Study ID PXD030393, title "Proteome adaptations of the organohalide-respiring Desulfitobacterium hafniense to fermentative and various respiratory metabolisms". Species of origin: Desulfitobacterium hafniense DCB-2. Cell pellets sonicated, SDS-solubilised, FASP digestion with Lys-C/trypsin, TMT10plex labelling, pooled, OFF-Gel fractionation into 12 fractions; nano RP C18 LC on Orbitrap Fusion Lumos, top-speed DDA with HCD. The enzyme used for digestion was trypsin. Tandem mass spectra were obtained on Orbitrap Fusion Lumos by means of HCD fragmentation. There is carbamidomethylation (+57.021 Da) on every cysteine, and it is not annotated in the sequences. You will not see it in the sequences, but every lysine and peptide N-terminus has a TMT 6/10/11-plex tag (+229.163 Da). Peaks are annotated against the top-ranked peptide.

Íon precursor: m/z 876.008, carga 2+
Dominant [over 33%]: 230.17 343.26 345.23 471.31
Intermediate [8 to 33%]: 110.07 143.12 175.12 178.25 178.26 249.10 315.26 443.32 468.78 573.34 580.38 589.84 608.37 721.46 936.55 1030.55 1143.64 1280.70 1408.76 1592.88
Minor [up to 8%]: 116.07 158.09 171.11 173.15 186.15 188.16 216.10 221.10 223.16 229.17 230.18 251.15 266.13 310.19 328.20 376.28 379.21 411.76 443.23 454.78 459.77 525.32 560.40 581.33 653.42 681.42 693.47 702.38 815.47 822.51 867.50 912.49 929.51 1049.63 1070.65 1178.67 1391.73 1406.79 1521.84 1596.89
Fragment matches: 110.07 -> imm. H, 143.12 -> internal GI-28, 158.09 -> y1-17, 171.11 -> internal GI, 175.12 -> y1, 216.10 -> internal TN, 223.16 -> internal HL-28, 230.17 -> cleaved tag, 251.15 -> internal HL, 266.13 -> internal QH, 315.26 -> a1, 328.20 -> y3-17, 343.26 -> b1, 345.23 -> y3, 379.21 -> internal QHL, 443.23 -> y4-17, 443.32 -> a2, 459.77 -> b6-18^2, 468.78 -> b6^2, 471.31 -> b2, 525.32 -> b7^2, 573.34 -> y5, 580.38 -> a3, 581.33 -> b8-17^2, 589.84 -> b8^2, 608.37 -> b3, 693.47 -> a4, 702.38 -> y6, 721.46 -> b4, 815.47 -> y7, 822.51 -> b5, 867.50 -> precursor-17^2, 912.49 -> y8-17, 929.51 -> y8, 936.55 -> b6, 1030.55 -> y9, 1049.63 -> b7, 1143.64 -> y10, 1178.67 -> b8, 1280.70 -> y11, 1391.73 -> y12-17, 1406.79 -> b10, 1408.76 -> y12
Candidates, best first:
- LQHLTNLELDGIR [99%]
Modified residues: only the fixed ones
Chemical formula: C74[13C]4H132N21[15N]O23
Calculated mass: 1749.9940 Da
Cleavages seen: 10 of 12
Source protein: DNA topoisomerase (ATP-hydrolyzing) (Dhaf_2677, B8FW91)
Protein positions: 429-441
Measured neutral mass: 1750.001 Da